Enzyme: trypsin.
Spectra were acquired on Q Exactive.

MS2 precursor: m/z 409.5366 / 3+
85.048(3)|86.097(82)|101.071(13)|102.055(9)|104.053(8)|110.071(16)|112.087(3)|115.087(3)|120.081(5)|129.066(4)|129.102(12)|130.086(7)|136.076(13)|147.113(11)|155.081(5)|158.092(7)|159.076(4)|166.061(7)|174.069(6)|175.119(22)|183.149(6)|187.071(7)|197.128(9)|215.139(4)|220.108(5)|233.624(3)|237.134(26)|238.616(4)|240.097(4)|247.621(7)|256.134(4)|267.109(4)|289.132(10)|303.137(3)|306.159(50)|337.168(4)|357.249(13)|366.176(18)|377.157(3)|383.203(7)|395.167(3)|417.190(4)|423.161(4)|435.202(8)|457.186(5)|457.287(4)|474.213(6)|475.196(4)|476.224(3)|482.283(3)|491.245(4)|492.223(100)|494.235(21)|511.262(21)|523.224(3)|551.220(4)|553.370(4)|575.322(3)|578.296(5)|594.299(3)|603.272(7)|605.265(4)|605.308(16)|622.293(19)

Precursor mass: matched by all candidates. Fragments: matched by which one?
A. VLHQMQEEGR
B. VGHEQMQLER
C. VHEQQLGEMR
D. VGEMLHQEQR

C. Matches (b and y ions) = 1 for A, 1 for B, 10 for C and 1 for D.

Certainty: firm, 99%
Labelled peaks: 86.097 = imm. L/I; 101.071 = imm. Q; 102.055 = imm. E; 104.053 = imm. M; 110.071 = imm. H; 112.087 = imm. R-NH3; 158.092 = y1-NH3; 159.076 = int(GE-CO); 175.119 = y1; 187.071 = int(GE); 237.134 = b2; 238.616 = b4-H2O++; 247.621 = b4++; 267.109 = int(HE); 289.132 = y2-NH3; 303.137 = b5-NH3++; 306.159 = y2; 366.176 = b3; 377.157 = int(HEQ-H2O); 395.167 = int(HEQ); 417.190 = y3-H2O; 435.202 = y3; 474.213 = y4-H2O; 475.196 = y4-NH3; 476.224 = b4-H2O; 492.223 = y4; 494.235 = b4; 523.224 = int(HEQQ); 594.299 = a5; 605.265 = b5-NH3; 605.308 = y5; 622.293 = b5